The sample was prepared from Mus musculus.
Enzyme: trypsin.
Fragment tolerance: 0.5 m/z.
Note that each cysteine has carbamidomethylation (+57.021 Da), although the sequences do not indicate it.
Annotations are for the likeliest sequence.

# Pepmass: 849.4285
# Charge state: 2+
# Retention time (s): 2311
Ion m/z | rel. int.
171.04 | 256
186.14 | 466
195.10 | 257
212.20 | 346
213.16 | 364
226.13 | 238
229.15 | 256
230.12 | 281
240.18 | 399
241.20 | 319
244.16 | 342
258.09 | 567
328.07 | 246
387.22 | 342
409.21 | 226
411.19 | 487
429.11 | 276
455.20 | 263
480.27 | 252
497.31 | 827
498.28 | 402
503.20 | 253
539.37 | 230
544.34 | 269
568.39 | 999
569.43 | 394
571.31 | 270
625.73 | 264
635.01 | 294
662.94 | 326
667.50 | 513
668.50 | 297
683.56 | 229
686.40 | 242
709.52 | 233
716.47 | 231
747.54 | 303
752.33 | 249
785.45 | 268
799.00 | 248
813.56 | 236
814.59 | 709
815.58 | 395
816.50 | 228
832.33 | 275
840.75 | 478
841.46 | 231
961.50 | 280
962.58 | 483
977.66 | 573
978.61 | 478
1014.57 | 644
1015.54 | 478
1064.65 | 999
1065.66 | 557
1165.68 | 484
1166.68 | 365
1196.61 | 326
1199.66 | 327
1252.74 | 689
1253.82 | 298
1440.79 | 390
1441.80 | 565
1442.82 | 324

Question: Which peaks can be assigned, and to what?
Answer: {"y2 +PK": 244.16, "y4 +PR": 497.31, "y5 +A": 568.39, "y6 +V": 667.50, "y7 +F": 814.59, "y8 +Y": 977.66, "y9 +S": 1064.65, "y10 +T": 1165.68, "y11 +S": 1252.74, "y13 +ST": 1440.79, "y14(2+) +E": 785.45, "b2 +QE": 258.09, "y2-H2O": 226.13, "y4-NH3": 480.27, "b2-H2O": 240.18, "b3-NH3": 328.07, "b4-NH3": 429.11, "a2": 230.12, "p-H2O(2+)": 840.75, "y5 iso1": 569.43, "y7 iso1": 815.58, "y9 iso1": 1065.66, "y10 iso1": 1166.68, "y11 iso1": 1253.82}

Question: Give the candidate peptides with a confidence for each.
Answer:
1. QESTSTSYFVAPRPK - confident, 99%

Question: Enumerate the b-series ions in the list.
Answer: b2.